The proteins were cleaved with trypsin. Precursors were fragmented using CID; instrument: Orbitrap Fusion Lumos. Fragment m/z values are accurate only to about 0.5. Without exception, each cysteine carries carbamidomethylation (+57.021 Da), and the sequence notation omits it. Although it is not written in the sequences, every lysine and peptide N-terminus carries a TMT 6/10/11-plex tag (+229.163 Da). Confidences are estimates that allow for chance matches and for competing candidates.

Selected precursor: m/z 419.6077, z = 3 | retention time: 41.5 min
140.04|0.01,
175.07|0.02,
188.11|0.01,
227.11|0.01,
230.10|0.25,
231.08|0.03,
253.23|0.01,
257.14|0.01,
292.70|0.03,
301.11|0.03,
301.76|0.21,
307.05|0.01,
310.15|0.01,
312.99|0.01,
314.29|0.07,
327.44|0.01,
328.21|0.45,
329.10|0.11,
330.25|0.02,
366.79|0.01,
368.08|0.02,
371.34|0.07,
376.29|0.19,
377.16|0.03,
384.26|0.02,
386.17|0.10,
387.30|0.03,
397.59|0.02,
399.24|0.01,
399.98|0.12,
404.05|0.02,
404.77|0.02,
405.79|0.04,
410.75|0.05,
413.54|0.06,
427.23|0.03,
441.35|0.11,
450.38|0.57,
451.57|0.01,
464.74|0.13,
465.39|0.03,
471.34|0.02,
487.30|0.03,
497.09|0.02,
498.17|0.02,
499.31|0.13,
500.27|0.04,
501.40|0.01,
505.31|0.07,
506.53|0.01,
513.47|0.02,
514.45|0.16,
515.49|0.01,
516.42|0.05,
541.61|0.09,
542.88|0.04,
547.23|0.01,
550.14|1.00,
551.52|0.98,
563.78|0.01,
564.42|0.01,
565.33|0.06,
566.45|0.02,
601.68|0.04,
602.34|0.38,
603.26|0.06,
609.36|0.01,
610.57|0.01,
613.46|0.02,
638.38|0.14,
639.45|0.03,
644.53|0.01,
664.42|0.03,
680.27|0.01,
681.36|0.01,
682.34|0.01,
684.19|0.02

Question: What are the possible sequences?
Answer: VGLRPEK (prob. 0.99)

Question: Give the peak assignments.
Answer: 376.29 (y1), 505.31 (y2), 602.34 (y3), 301.76 (y3++), 464.74 (y6++), 386.17 (b2), 499.31 (b3), 328.21 (b4++), 441.35 (b6++), 487.30 (y2-H2O), 638.38 (b4-NH3), 471.34 (a3), 377.16 (y1 isotope), 387.30 (b2 isotope), 500.27 (b3 isotope), 603.26 (y3 isotope), 639.45 (b4-NH3 isotope)

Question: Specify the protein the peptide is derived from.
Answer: Macrophage mannose receptor 1 (MRC1, P22897), residues 555 to 561.

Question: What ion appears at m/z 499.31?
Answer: It is b3 at m/z 499.31: the first 3 residues (VGL), charge 1+.